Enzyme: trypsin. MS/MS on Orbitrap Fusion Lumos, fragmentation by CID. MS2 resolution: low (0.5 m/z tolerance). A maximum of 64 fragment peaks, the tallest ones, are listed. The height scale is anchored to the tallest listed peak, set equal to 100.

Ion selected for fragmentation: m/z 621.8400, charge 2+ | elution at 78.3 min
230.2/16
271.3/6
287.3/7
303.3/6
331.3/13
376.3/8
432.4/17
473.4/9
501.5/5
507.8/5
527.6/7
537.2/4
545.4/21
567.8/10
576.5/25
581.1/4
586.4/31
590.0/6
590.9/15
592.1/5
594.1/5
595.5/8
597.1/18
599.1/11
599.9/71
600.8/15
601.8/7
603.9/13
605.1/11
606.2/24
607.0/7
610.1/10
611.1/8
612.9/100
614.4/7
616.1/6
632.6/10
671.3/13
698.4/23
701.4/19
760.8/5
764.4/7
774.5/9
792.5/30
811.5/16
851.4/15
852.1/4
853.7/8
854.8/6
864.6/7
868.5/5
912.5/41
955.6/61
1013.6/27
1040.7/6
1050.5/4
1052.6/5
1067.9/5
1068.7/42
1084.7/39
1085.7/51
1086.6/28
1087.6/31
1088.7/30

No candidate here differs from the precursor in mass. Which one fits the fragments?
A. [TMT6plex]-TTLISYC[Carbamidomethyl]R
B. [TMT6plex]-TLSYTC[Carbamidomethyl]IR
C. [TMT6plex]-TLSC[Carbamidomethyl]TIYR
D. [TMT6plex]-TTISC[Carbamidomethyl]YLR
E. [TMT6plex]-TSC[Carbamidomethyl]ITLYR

[TMT6plex]-TTISC[Carbamidomethyl]YLR, labeled D. b and y ion matches: 7 for A, 4 for B, 4 for C, 11 for D and 4 for E.

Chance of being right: 99%
Interpreted peaks:
mz,ion
271.3,y2-NH3
303.3,a1
331.3,b1
432.4,b2
545.4,b3
612.9,precursor-H2O 2+
614.4,b4-H2O
632.6,b4
698.4,y5
774.5,b5-H2O
792.5,b5
811.5,y6
912.5,y7
955.6,b6
1040.7,a7
1050.5,b7-H2O
1068.7,b7